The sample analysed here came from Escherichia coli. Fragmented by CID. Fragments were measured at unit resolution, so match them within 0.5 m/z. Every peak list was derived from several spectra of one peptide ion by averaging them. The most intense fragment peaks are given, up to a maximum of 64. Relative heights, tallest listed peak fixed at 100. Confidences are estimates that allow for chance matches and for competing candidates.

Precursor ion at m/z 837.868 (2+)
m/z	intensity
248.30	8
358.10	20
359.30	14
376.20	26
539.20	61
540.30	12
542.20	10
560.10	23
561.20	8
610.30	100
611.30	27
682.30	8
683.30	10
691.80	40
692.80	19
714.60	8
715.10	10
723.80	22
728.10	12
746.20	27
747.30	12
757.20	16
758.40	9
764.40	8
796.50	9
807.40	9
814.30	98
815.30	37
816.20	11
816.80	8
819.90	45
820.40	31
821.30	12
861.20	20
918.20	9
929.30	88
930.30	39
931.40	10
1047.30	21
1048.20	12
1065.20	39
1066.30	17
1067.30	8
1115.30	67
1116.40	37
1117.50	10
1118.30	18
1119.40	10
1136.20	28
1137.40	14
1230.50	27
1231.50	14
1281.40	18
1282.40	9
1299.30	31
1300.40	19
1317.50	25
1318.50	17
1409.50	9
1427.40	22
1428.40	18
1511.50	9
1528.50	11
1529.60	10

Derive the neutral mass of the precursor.
The m/z less the proton mass (1.00728), all multiplied by 2, is 1673.721 Da.

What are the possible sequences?
LDESDWDGFAYQTK
Match probability: 99%

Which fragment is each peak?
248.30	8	y2
358.10	20	b3
359.30	14	n/a
376.20	26	y3
539.20	61	y4
540.30	12	y4 iso1
542.20	10	b5-H2O
560.10	23	b5
561.20	8	b5 iso1
610.30	100	y5
611.30	27	y5 iso1
682.30	8	n/a
683.30	10	n/a
691.80	40	n/a
692.80	19	n/a
714.60	8	n/a
715.10	10	n/a
723.80	22	y12(2+)
728.10	12	b6-H2O
746.20	27	b6
747.30	12	b6 iso1
757.20	16	y6
758.40	9	n/a
764.40	8	n/a
796.50	9	n/a
807.40	9	n/a
814.30	98	y7
815.30	37	y7 iso1
816.20	11	n/a
816.80	8	n/a
819.90	45	n/a
820.40	31	n/a
821.30	12	n/a
861.20	20	b7
918.20	9	b8
929.30	88	y8
930.30	39	y8 iso1
931.40	10	n/a
1047.30	21	b9-H2O
1048.20	12	b9-H2O iso1
1065.20	39	b9
1066.30	17	b9 iso1
1067.30	8	n/a
1115.30	67	y9
1116.40	37	y9 iso1
1117.50	10	n/a
1118.30	18	b10-H2O
1119.40	10	b10-H2O iso1
1136.20	28	b10
1137.40	14	n/a
1230.50	27	y10
1231.50	14	y10 iso1
1281.40	18	b11-H2O
1282.40	9	b11-H2O iso1
1299.30	31	b11
1300.40	19	b11 iso1
1317.50	25	y11
1318.50	17	y11 iso1
1409.50	9	b12-H2O
1427.40	22	b12
1428.40	18	b12 iso1
1511.50	9	b13-NH3
1528.50	11	b13
1529.60	10	b13 iso1

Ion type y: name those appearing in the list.
y2, y3, y4, y5, y6, y7, y8, y9, y10, y11 and y12.

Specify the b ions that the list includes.
b3, b5, b6, b7, b8, b9, b10, b11, b12 and b13.

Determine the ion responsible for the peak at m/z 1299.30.
The ion b11 gives the peak at m/z 1299.30; it corresponds to the first 11 residues (LDESDWDGFAY), charge 1+.

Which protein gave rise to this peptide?
Enolase (eno, P0A6P9), residues 293 to 306.